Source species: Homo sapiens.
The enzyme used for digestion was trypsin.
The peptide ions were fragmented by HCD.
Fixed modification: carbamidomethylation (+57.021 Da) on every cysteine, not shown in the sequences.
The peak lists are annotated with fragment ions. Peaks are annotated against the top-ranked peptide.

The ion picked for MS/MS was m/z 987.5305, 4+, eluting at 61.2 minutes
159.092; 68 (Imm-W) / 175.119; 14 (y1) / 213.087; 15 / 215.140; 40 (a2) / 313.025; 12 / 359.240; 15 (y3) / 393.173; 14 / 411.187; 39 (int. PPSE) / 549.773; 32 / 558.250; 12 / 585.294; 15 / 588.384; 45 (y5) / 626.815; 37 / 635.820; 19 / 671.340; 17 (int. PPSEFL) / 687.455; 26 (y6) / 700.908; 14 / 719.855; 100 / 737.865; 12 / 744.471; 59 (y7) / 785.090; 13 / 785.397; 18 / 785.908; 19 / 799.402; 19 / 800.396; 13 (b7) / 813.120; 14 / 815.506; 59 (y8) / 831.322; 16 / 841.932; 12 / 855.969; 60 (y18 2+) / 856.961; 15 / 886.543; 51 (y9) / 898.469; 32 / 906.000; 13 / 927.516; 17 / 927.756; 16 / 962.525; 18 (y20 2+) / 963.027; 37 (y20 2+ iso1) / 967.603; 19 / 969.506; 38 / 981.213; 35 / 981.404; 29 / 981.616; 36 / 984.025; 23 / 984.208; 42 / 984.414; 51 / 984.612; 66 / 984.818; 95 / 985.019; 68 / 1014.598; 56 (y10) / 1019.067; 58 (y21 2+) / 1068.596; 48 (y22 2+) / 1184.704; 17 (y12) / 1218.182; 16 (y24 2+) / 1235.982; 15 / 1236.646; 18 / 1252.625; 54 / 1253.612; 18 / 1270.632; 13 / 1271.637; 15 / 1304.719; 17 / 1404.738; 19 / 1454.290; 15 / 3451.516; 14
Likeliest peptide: ELPPSEFLQVAEATWLVLNVSSHSGAAVQAAGVTKIAR (prob. 0.90)
Formula: C177H284N48O54 | Monoisotopic mass: 3946.0953 Da | Precursor mass error: -0.6 ppm | Matched intensity: 39% | Precursor neutral mass: 3946.093 Da | Order taken from the database: E1-F7, L8-T14, W15-L16, N19-V20, S21-A26, A27-V28, T34-K35, I36-A37